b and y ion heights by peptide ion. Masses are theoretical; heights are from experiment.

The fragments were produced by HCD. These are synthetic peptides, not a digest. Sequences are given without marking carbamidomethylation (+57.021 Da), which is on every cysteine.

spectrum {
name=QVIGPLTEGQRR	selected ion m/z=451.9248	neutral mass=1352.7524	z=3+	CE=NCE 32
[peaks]
(175.12) 47 = y1
(258.65) 5 = y4^2
(373.70) 7 = y6^2
(430.24) 10 = y7^2
(478.77) 38 = y8^2
(495.29) 6 = b5
(507.28) 100 = y9^2
(516.30) 18 = y4
(563.82) 94 = y10^2
(613.35) 10 = y11^2
(645.34) 11 = y5
}

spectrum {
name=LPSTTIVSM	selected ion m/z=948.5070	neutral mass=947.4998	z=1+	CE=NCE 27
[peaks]
(211.14) 8 = b2
(298.18) 11 = b3
(336.16) 4 = y3
(399.22) 13 = b4
(449.24) 1 = y4
(500.27) 100 = b5
(613.36) 94 = b6
(651.34) 3 = y6
(712.42) 84 = b7
(799.46) 18 = b8
(835.42) 15 = y8
}

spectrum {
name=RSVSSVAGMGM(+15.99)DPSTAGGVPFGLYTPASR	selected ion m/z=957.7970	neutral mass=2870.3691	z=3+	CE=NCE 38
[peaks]
(175.12) 19 = y1
(244.14) 3 = b2
(259.14) 3 = b5^2
(262.15) 3 = y2
(266.15) 5 = y5^2
(343.21) 4 = b3
(430.24) 41 = y4
(506.27) 2 = y9^2
(517.27) 5 = b5
(531.29) 24 = y5
(554.79) 4 = y10^2
(597.77) 3 = b12^2
(616.34) 19 = b6
(661.35) 5 = y13^2
(687.38) 20 = b7
(694.35) 29 = y6
(744.40) 12 = b8
(807.44) 8 = y7
(864.46) 34 = y8
(875.44) 12 = b9
(932.46) 8 = b10
(1011.53) 14 = y9
(1079.50) 7 = b11
(1108.58) 100 = y10
(1194.52) 28 = b12
(1264.67) 4 = y12
(1321.69) 14 = y13
(1392.73) 7 = y14
}

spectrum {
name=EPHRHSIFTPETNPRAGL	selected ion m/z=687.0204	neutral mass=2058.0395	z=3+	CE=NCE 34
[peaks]
(132.10) 2 = y1
(227.10) 12 = b2
(257.16) 1 = y5^2
(329.16) 2 = b5^2
(364.71) 2 = y7^2
(372.68) 10 = b6^2
(416.26) 2 = y4
(429.22) 8 = b7^2
(429.23) 8 = y8^2
(477.75) 23 = y9^2
(502.76) 7 = b8^2
(513.31) 22 = y5
(520.26) 3 = b4
(528.28) 3 = y10^2
(553.28) 3 = b9^2
(627.36) 10 = y6
(657.32) 3 = b5
(728.40) 40 = y7
(744.35) 5 = b6
(822.40) 2 = b14^2
(848.45) 2 = y15^2
(857.44) 25 = b7
(857.45) 25 = y8
(916.98) 5 = y16^2
(954.50) 100 = y9
(1004.51) 4 = b8
(1055.55) 14 = y10
(1105.55) 3 = b9
(1202.61) 14 = b10
(1202.62) 14 = y11
(1315.70) 2 = y12
}

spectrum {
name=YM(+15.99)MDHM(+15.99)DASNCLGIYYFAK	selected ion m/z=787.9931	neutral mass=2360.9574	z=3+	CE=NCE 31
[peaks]
(147.11) 12 = y1
(218.15) 16 = y2
(311.11) 11 = b2
(365.22) 27 = y3
(442.15) 1 = b3
(478.65) 10 = b7^2
(514.17) 8 = b8^2
(528.28) 22 = y4
(557.69) 6 = b9^2
(614.71) 16 = b10^2
(691.34) 40 = y5
(694.23) 5 = b5
(694.72) 16 = b11^2
(804.43) 15 = y6
(841.27) 2 = b6
(861.45) 100 = y7
(956.29) 5 = b7
(974.53) 26 = y8
(1027.33) 12 = b8
(1114.36) 5 = b9
(1134.57) 12 = y9
(1228.41) 8 = b10
(1248.61) 3 = y10
}

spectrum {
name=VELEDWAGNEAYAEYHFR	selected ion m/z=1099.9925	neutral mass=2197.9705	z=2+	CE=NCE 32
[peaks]
(175.12) 24 = y1
(229.12) 100 = b2
(322.19) 42 = y2
(342.20) 36 = b3
(459.25) 48 = y3
(471.24) 13 = b4
(586.27) 33 = b5
(622.31) 64 = y4
(678.80) 2 = y11^2
(751.35) 34 = y5
(772.35) 17 = b6
(807.36) 14 = y13^2
(822.39) 59 = y6
(843.39) 20 = b7
(864.87) 2 = y14^2
(929.40) 3 = y15^2
(985.45) 57 = y7
(985.94) 8 = y16^2
(1014.45) 3 = b9
(1056.49) 58 = y8
(1143.50) 8 = b10
(1185.53) 24 = y9
(1299.58) 21 = y10
(1356.60) 92 = y11
(1427.63) 66 = y12
(1613.71) 11 = y13
(1728.74) 3 = y14
}

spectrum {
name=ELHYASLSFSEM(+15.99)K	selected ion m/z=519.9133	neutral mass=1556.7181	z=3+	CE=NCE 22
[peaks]
(147.11) 2 = y1
(243.13) 1 = b2
(255.62) 5 = y4^2
(294.15) 8 = y2
(307.65) 1 = b5^2
(329.15) 40 = y5^2
(351.17) 4 = b6^2
(372.67) 46 = y6^2
(380.19) 3 = b3
(407.71) 12 = b7^2
(423.19) 10 = y3
(429.21) 8 = y7^2
(451.22) 20 = b8^2
(472.72) 1 = y8^2
(508.24) 27 = y9^2
(510.22) 100 = y4
(524.76) 2 = b9^2
(543.26) 3 = b4
(568.27) 3 = b10^2
(589.77) 1 = y10^2
(614.29) 8 = b5
(632.80) 1 = b11^2
(657.29) 75 = y5
(658.30) 26 = y11^2
(701.33) 45 = b6
(706.31) 1 = b12^2
(744.32) 87 = y6
(814.41) 22 = b7
(857.41) 4 = y7
(901.44) 22 = b8
(944.44) 1 = y8
(1048.51) 1 = b9
}

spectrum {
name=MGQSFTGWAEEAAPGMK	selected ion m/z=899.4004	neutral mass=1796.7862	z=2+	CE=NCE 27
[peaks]
(147.11) 4 = y1
(317.13) 22 = b3
(335.17) 7 = y3
(404.16) 14 = b4
(432.23) 100 = y4
(503.26) 23 = y5
(574.30) 12 = y6
(703.34) 12 = y7
(832.39) 17 = y8
(903.42) 36 = y9
(1089.50) 24 = y10
(1146.52) 53 = y11
(1247.57) 52 = y12
(1366.57) 6 = b13
(1394.64) 21 = y13
(1481.67) 19 = y14
}

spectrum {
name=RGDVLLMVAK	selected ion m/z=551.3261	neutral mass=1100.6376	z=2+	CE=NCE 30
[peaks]
(147.11) 40 = y1
(218.15) 59 = y2
(271.16) 1 = b5^2
(317.22) 18 = y3
(327.70) 10 = b6^2
(329.16) 11 = b3
(393.22) 14 = b7^2
(428.23) 3 = b4
(442.75) 8 = b8^2
(448.26) 7 = y4
(478.27) 1 = b9^2
(541.31) 17 = b5
(561.34) 3 = y5
(654.39) 57 = b6
(674.43) 2 = y6
(773.50) 7 = y7
(785.43) 100 = b7
(884.50) 62 = b8
(945.54) 2 = y9
(955.54) 46 = b9
}

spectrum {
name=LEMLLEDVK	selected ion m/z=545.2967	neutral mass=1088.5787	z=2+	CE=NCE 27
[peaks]
(147.11) 3 = y1
(243.13) 65 = b2
(246.18) 11 = y2
(358.71) 1 = y6^2
(361.21) 5 = y3
(374.17) 14 = b3
(424.23) 6 = y7^2
(487.26) 5 = b4
(488.75) 1 = y8^2
(490.25) 11 = y4
(600.34) 1 = b5
(603.33) 29 = y5
(716.42) 30 = y6
(729.39) 1 = b6
(844.41) 1 = b7
(847.46) 100 = y7
(976.50) 23 = y8
}

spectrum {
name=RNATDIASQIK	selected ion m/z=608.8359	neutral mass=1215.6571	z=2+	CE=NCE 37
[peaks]
(147.11) 48 = y1
(260.20) 30 = y2
(271.15) 3 = b2
(279.64) 2 = b5^2
(336.18) 12 = b6^2
(342.19) 1 = b3
(371.70) 16 = b7^2
(388.26) 3 = y3
(415.21) 8 = b8^2
(443.24) 5 = b4
(475.29) 9 = y4
(479.24) 1 = b9^2
(535.78) 1 = b10^2
(546.32) 5 = y5
(558.26) 100 = b5
(659.41) 6 = y6
(671.35) 63 = b6
(742.38) 51 = b7
(774.44) 1 = y7
(829.42) 41 = b8
(875.48) 1 = y8
(957.47) 77 = b9
(1060.56) 1 = y10
(1070.56) 11 = b10
}

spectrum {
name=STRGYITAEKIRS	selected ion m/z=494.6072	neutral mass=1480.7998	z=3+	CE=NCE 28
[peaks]
(106.05) 14 = y1
(189.09) 6 = b2
(252.17) 21 = y4^2
(262.15) 9 = y2
(283.14) 10 = b5^2
(316.69) 21 = y5^2
(339.68) 5 = b6^2
(352.21) 56 = y6^2
(375.24) 63 = y3
(390.21) 50 = b7^2
(402.73) 93 = y7^2
(425.72) 10 = b8^2
(459.27) 10 = y8^2
(490.25) 6 = b9^2
(503.33) 95 = y4
(565.27) 77 = b5
(569.32) 9 = y10^2
(610.84) 8 = b11^2
(632.37) 100 = y5
(647.37) 6 = y11^2
(678.36) 91 = b6
(703.41) 97 = y6
(779.40) 38 = b7
(804.46) 65 = y7
(850.44) 38 = b8
(979.48) 31 = b9
}

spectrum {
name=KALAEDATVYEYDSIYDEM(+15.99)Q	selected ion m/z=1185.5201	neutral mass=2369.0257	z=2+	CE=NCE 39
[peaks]
(147.08) 64 = y1
(200.14) 8 = b2
(294.11) 100 = y2
(313.22) 26 = b3
(384.26) 23 = b4
(513.30) 34 = b5
(628.33) 28 = b6
(699.37) 24 = b7
(800.41) 35 = b8
(899.48) 53 = b9
(1062.55) 22 = b10
(1191.59) 20 = b11
}

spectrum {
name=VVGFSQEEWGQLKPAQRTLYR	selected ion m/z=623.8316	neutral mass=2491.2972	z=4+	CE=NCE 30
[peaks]
(175.12) 6 = y1
(199.14) 54 = b2
(256.17) 19 = b3
(354.71) 1 = y5^2
(403.23) 3 = b4
(451.27) 1 = y3
(454.26) 1 = y7^2
(477.61) 3 = y12^3
(490.27) 1 = b5
(502.79) 28 = y8^2
(539.64) 6 = y13^3
(552.31) 1 = y4
(566.83) 10 = y9^2
(582.65) 6 = y14^3
(618.32) 4 = b6
(623.37) 11 = y10^2
(625.67) 13 = y15^3
(668.35) 10 = y16^3
(687.40) 7 = y11^2
(697.36) 59 = y17^3
(708.42) 1 = y5
(715.91) 35 = y12^2
(746.39) 14 = y18^3
(765.39) 100 = y19^3
(793.40) 2 = b14^2
(798.42) 10 = y20^3
(808.95) 26 = y13^2
(873.48) 20 = y14^2
(938.00) 22 = y15^2
(1002.03) 5 = y16^2
(1045.54) 12 = y17^2
}